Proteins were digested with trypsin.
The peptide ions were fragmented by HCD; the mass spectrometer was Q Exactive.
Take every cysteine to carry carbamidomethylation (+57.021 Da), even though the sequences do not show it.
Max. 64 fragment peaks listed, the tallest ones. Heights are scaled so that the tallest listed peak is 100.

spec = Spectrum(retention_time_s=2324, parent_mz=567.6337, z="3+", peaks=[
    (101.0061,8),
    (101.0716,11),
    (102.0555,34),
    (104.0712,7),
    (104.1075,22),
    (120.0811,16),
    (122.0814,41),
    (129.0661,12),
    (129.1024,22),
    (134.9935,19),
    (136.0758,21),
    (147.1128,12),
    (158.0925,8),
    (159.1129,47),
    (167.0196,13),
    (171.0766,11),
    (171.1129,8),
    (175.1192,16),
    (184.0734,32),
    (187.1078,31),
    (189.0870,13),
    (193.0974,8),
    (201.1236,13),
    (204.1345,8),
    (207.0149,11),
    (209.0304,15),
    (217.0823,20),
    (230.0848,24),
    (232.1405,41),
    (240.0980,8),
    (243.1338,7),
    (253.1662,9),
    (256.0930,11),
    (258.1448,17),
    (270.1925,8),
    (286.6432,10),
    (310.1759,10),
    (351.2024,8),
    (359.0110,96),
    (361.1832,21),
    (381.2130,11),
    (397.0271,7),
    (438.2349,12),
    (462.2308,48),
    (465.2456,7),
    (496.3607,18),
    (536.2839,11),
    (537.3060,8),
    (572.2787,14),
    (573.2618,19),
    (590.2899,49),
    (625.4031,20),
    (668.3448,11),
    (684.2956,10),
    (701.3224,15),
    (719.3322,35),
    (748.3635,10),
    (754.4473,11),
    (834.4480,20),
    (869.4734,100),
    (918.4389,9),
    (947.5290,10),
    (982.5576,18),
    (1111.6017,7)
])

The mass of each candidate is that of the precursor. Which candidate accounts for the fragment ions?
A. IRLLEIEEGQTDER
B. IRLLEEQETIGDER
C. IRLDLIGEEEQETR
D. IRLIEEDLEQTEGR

Answer: D

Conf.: 99%
Fragment ions: 101.0716 is imm Q | 102.0555 is imm E | 158.0925 is y1-NH3 | 175.1192 is y1 | 232.1405 is y2 | 253.1662 is b2-NH3 | 270.1925 is b2 | 286.6432 is y5-H2O++ | 361.1832 is y3 | 462.2308 is y4 | 496.3607 is b4 | 572.2787 is y5-H2O | 573.2618 is y5-NH3 | 590.2899 is y5 | 625.4031 is b5 | 701.3224 is y6-H2O | 719.3322 is y6 | 754.4473 is b6 | 869.4734 is b7 | 982.5576 is b8 | 1111.6017 is b9
Likely interfering peptide: SVIGLQAGFNK (2+, m/z 567.32): 147.1128 is y1 | 187.1078 is b2 | 465.2456 is y4 | 536.2839 is y5 | 834.4480 is y8 | 947.5290 is y9